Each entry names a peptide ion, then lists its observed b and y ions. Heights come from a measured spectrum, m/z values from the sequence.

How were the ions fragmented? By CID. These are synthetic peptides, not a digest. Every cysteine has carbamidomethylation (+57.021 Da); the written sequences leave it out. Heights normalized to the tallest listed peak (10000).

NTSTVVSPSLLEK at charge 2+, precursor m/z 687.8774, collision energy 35
216.098 : 550 "b(2)" | 276.155 : 197 "y(2)" | 303.130 : 97 "b(3)" | 387.224 : 198 "y(7)^2" | 389.239 : 396 "y(3)" |
404.178 : 244 "b(4)" | 436.758 : 8 "y(8)^2" | 486.292 : 822 "y(9)^2" | 502.324 : 166 "y(4)" | 503.246 : 1285 "b(5)" |
580.332 : 250 "y(11)^2" | 589.356 : 119 "y(5)" | 602.314 : 1700 "b(6)" | 630.856 : 198 "y(12)^2" | 686.408 : 38 "y(6)" |
689.346 : 5 "b(7)" | 773.440 : 7544 "y(7)" | 786.399 : 33 "b(8)" | 872.509 : 10000 "y(8)" | 873.431 : 2900 "b(9)" |
971.577 : 2522 "y(9)" | 986.515 : 216 "b(10)" | 1072.625 : 1731 "y(10)" | 1099.599 : 332 "b(11)" | 1159.657 : 1953 "y(11)" |
1228.642 : 429 "b(12)" | 1260.705 : 7 "y(12)"

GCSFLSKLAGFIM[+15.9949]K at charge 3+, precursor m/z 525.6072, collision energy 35
204.120 : 15 "y(3)^2" | 218.059 : 791 "b(2)" | 277.654 : 107 "y(4)^2" | 294.148 : 126 "y(2)" | 305.091 : 184 "b(3)" |
306.165 : 207 "y(5)^2" | 341.683 : 561 "y(6)^2" | 390.689 : 528 "b(7)^2" | 398.225 : 379 "y(7)^2" | 407.232 : 415 "y(3)" |
447.231 : 6758 "b(8)^2" | 452.160 : 206 "b(4)" | 462.273 : 516 "y(8)^2" | 482.750 : 2000 "b(9)^2" | 505.789 : 1370 "y(9)^2" |
511.260 : 720 "b(10)^2" | 554.301 : 547 "y(4)" | 562.331 : 1783 "y(10)^2" | 565.244 : 287 "b(5)" | 584.795 : 215 "b(11)^2" |
611.322 : 4812 "y(5)" | 635.865 : 2463 "y(11)^2" | 641.337 : 185 "b(12)^2" | 652.276 : 230 "b(6)" | 679.381 : 10000 "y(12)^2" |
682.359 : 1710 "y(6)" | 714.854 : 646 "b(13)^2" | 759.396 : 73 "y(13)^2" | 780.371 : 229 "b(7)" | 795.443 : 360 "y(7)" |
893.455 : 332 "b(8)" | 923.538 : 8 "y(8)" | 964.492 : 136 "b(9)" | 1010.570 : 12 "y(9)" | 1021.514 : 33 "b(10)" |
1168.582 : 3 "b(11)"

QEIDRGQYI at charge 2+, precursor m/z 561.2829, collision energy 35
258.108 : 1632 "b(2)" | 295.165 : 6992 "y(2)" | 318.677 : 55 "y(5)^2" | 350.175 : 145 "b(6)^2" | 371.193 : 867 "b(3)" |
376.190 : 276 "y(6)^2" | 414.204 : 1857 "b(7)^2" | 423.224 : 1022 "y(3)" | 432.732 : 785 "y(7)^2" | 480.245 : 793 "y(4)" |
495.736 : 10000 "b(8)^2" | 497.254 : 1121 "y(8)^2" | 636.346 : 1963 "y(5)" | 642.321 : 510 "b(5)" | 699.342 : 483 "b(6)" |
751.373 : 3127 "y(6)" | 827.401 : 2764 "b(7)" | 864.457 : 2288 "y(7)" | 990.464 : 320 "b(8)"

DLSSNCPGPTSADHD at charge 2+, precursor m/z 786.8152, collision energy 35
229.118 : 84 "b(2)" | 271.104 : 238 "y(2)" | 316.150 : 214 "b(3)" | 386.131 : 939 "y(3)" | 400.164 : 8 "y(8)^2" |
403.182 : 55 "b(4)" | 457.168 : 546 "y(4)" | 517.225 : 516 "b(5)" | 528.706 : 550 "y(10)^2" | 544.200 : 1191 "y(5)" |
585.728 : 136 "y(11)^2" | 629.244 : 775 "y(12)^2" | 645.247 : 157 "y(6)" | 672.760 : 2671 "y(13)^2" | 677.256 : 2878 "b(6)" |
720.296 : 380 "b(14)^2" | 729.302 : 311 "y(14)^2" | 742.300 : 1395 "y(7)" | 774.309 : 76 "b(7)" | 799.322 : 604 "y(8)" |
831.330 : 308 "b(8)" | 896.374 : 10000 "y(9)" | 928.383 : 27 "b(9)" | 1029.431 : 465 "b(10)" | 1056.405 : 1932 "y(10)" |
1116.463 : 270 "b(11)" | 1170.448 : 1122 "y(11)" | 1187.500 : 712 "b(12)" | 1257.480 : 580 "y(12)" | 1302.527 : 115 "b(13)" |
1344.512 : 287 "y(13)"

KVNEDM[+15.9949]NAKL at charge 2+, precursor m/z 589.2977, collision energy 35
228.171 : 514 "b(2)" | 260.197 : 1624 "y(2)" | 331.234 : 536 "y(3)" | 342.214 : 374 "b(3)" | 354.173 : 34 "y(6)^2" |
418.695 : 36 "y(7)^2" | 424.184 : 595 "b(7)^2" | 445.277 : 498 "y(4)" | 459.703 : 853 "b(8)^2" | 471.256 : 1198 "b(4)" |
475.716 : 276 "y(8)^2" | 523.750 : 775 "b(9)^2" | 525.250 : 535 "y(9)^2" | 592.312 : 149 "y(5)" | 707.339 : 2097 "y(6)" |
733.319 : 567 "b(6)" | 836.382 : 1059 "y(7)" | 847.361 : 1704 "b(7)" | 918.399 : 10000 "b(8)" | 950.425 : 3923 "y(8)" |
1046.494 : 561 "b(9)" | 1049.493 : 3372 "y(9)"

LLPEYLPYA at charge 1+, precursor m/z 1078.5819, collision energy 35
324.228 : 7 "b(3)" | 350.171 : 373 "y(3)" | 453.271 : 90 "b(4)" | 463.255 : 413 "y(4)" | 616.334 : 2489 "b(5)" |
626.318 : 165 "y(5)" | 729.418 : 10000 "b(6)" | 755.361 : 8 "y(6)" | 826.471 : 298 "b(7)" | 852.414 : 4138 "y(7)" |
965.498 : 34 "y(8)" | 989.534 : 1011 "b(8)"

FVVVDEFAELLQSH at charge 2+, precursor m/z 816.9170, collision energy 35
243.109 : 3137 "y(2)" | 247.144 : 946 "b(2)" | 346.213 : 2089 "b(3)" | 371.167 : 5796 "y(3)" | 399.211 : 126 "y(7)^2" |
445.281 : 1566 "b(4)" | 484.251 : 6538 "y(4)" | 537.267 : 192 "y(9)^2" | 560.308 : 1410 "b(5)" | 597.336 : 5464 "y(5)" |
644.314 : 929 "y(11)^2" | 689.350 : 2434 "b(6)" | 693.849 : 3459 "y(12)^2" | 726.378 : 7129 "y(6)" | 743.383 : 786 "y(13)^2" |
797.415 : 4915 "y(7)" | 836.419 : 1881 "b(7)" | 907.456 : 3708 "b(8)" | 944.484 : 4629 "y(8)" | 1036.499 : 4800 "b(9)" |
1073.526 : 2605 "y(9)" | 1149.583 : 7583 "b(10)" | 1188.553 : 6919 "y(10)" | 1262.667 : 10000 "b(11)" | 1287.622 : 3750 "y(11)" |
1386.690 : 2114 "y(12)" | 1390.725 : 1776 "b(12)" | 1477.757 : 1327 "b(13)" | 1485.758 : 79 "y(13)"

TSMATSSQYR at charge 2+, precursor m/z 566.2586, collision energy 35
175.119 : 8364 "y(1)" | 189.087 : 830 "b(2)" | 320.127 : 1409 "b(3)" | 338.182 : 2834 "y(2)" | 371.180 : 682 "y(6)^2" |
391.165 : 3330 "b(4)" | 466.241 : 3093 "y(3)" | 472.219 : 5117 "y(8)^2" | 492.212 : 4609 "b(5)" | 515.735 : 5850 "y(9)^2" |
553.273 : 6816 "y(4)" | 579.244 : 638 "b(6)" | 640.305 : 6963 "y(5)" | 666.276 : 806 "b(7)" | 741.353 : 10000 "y(6)" |
794.335 : 1465 "b(8)" | 812.390 : 7119 "y(7)" | 943.430 : 2844 "y(8)" | 957.398 : 9595 "b(9)" | 1030.462 : 39 "y(9)"

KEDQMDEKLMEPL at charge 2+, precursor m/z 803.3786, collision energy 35
229.155 : 1031 "y(2)" | 258.145 : 153 "b(2)" | 358.197 : 374 "y(3)" | 373.172 : 1016 "b(3)" | 374.153 : 272 "b(6)^2" |
430.233 : 95 "y(7)^2" | 489.238 : 156 "y(4)" | 501.230 : 153 "b(4)" | 553.267 : 331 "y(9)^2" | 559.263 : 385 "b(9)^2" |
602.322 : 352 "y(5)" | 617.296 : 449 "y(10)^2" | 624.784 : 365 "b(10)^2" | 632.271 : 959 "b(5)" | 689.305 : 3420 "b(11)^2" |
730.417 : 979 "y(6)" | 737.831 : 1998 "b(12)^2" | 739.331 : 890 "y(12)^2" | 747.298 : 4048 "b(6)" | 859.459 : 2174 "y(7)" |
876.340 : 1161 "b(7)" | 974.486 : 707 "y(8)" | 1004.435 : 1289 "b(8)" | 1105.527 : 417 "y(9)" | 1117.519 : 1155 "b(9)" |
1233.585 : 696 "y(10)" | 1248.560 : 2690 "b(10)" | 1348.612 : 430 "y(11)" | 1377.603 : 10000 "b(11)" | 1477.655 : 421 "y(12)"

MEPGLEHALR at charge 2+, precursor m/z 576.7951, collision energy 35
175.119 : 24 "y(1)" | 261.090 : 283 "b(2)" | 288.203 : 50 "y(2)" | 313.174 : 1 "y(5)^2" | 358.143 : 14 "b(3)" |
359.240 : 73 "y(3)" | 369.716 : 30 "y(6)^2" | 398.227 : 54 "y(7)^2" | 415.165 : 21 "b(4)" | 446.754 : 10000 "y(8)^2" |
496.299 : 211 "y(4)" | 511.275 : 82 "y(9)^2" | 528.249 : 90 "b(5)" | 625.342 : 249 "y(5)" | 657.291 : 70 "b(6)" |
738.426 : 65 "y(6)" | 794.350 : 54 "b(7)" | 795.447 : 126 "y(7)" | 865.387 : 47 "b(8)" | 892.500 : 1393 "y(8)" |
978.471 : 63 "b(9)" | 1021.543 : 26 "y(9)"

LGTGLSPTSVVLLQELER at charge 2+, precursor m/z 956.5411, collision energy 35
272.160 : 13 "b(3)" | 304.162 : 179 "y(2)" | 329.182 : 89 "b(4)" | 417.246 : 422 "y(3)" | 442.266 : 367 "b(5)" |
529.298 : 494 "b(6)" | 546.288 : 1122 "y(4)" | 593.346 : 45 "y(10)^2" | 626.351 : 118 "b(7)" | 674.347 : 2517 "y(5)" |
692.396 : 324 "y(12)^2" | 727.398 : 308 "b(8)" | 735.912 : 346 "y(13)^2" | 787.431 : 2671 "y(6)" | 792.454 : 84 "y(14)^2" |
814.430 : 245 "b(9)" | 820.965 : 964 "y(15)^2" | 871.488 : 708 "y(16)^2" | 900.515 : 3601 "y(7)" | 913.499 : 447 "b(10)" |
999.583 : 3577 "y(8)" | 1012.567 : 526 "b(11)" | 1098.652 : 972 "y(9)" | 1125.651 : 593 "b(12)" | 1185.684 : 1261 "y(10)" |
1238.735 : 587 "b(13)" | 1286.731 : 518 "y(11)" | 1366.794 : 640 "b(14)" | 1383.784 : 10000 "y(12)" | 1470.816 : 3992 "y(13)" |
1495.837 : 199 "b(15)" | 1583.900 : 180 "y(14)" | 1608.921 : 130 "b(16)" | 1640.922 : 56 "y(15)" | 1737.963 : 187 "b(17)"